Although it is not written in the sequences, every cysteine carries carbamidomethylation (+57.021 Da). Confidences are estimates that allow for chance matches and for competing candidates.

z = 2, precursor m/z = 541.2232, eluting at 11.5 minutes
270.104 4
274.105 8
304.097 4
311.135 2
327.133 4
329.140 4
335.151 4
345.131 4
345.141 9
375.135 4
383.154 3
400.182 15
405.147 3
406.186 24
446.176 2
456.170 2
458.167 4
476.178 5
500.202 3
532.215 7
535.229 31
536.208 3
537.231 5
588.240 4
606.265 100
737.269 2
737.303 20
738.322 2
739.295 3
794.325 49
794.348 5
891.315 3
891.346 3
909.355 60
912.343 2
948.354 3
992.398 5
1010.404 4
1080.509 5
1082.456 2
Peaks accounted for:
m/z 335.151: y2
m/z 406.186: y3
m/z 535.229: y4
m/z 606.265: y5
m/z 737.303: y6
m/z 794.325: y7
m/z 909.355: y8
m/z 1010.404: y9
m/z 345.141: b4
m/z 476.178: b5
m/z 891.346: y8-H2O
m/z 446.176: y8-H2O^2
m/z 992.398: y9-H2O
m/z 270.104: b3-H2O
m/z 327.133: b4-H2O
m/z 458.167: b5-H2O
m/z 532.215: parent-H2O^2
m/z 274.105: int TDG
m/z 304.097: int DGM
m/z 375.135: int DGMA
Candidates:
  ATDGMAEACR 99%
Molecular formula: C40H68N14O17S2 | Theoretical neutral mass: 1080.4328 Da | Cleavages seen: 8 of 9 | Taxon: Caulobacter vibrioides | Measured neutral mass: 1080.432 Da

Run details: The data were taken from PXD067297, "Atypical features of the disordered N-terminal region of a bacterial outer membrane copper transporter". Taxon: Caulobacter vibrioides NA1000. Conditions of this sample: strain: NA1000; medium: PYE. Protease used: trypsin. Measurements were performed with timsTOF Pro as the instrument.